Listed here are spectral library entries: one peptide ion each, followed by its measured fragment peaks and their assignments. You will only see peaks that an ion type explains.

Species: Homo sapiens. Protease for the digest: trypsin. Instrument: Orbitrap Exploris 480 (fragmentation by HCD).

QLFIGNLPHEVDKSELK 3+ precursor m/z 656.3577
120.081 (100) imm. F
129.103 (15) y1-H2O
147.113 (11) y1
172.072 (7) int. GN
214.155 (28) a2
224.140 (12) b2-H2O
242.150 (11) b2
260.197 (11) y2
285.156 (8) int. IGN
591.312 (22) y10²⁺
604.367 (7) y5
650.356 (15) p-H2O³⁺
733.386 (32) y13²⁺
818.463 (7) y7
863.466 (14) y15²⁺
947.503 (11) y8
1181.617 (29) y10
Estimated confidence: 0.99

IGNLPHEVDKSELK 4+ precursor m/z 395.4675
129.103 (58) y1-H2O
130.087 (24) y1-NH3
143.118 (61) a2
147.113 (42) y1
171.113 (30) b2
260.197 (27) y2
476.274 (13) y4
542.786 (65) y9²⁺
582.308 (12) y10-H2O²⁺
591.312 (100) y10²⁺
818.463 (20) y7
947.505 (34) y8
Estimated confidence: 0.99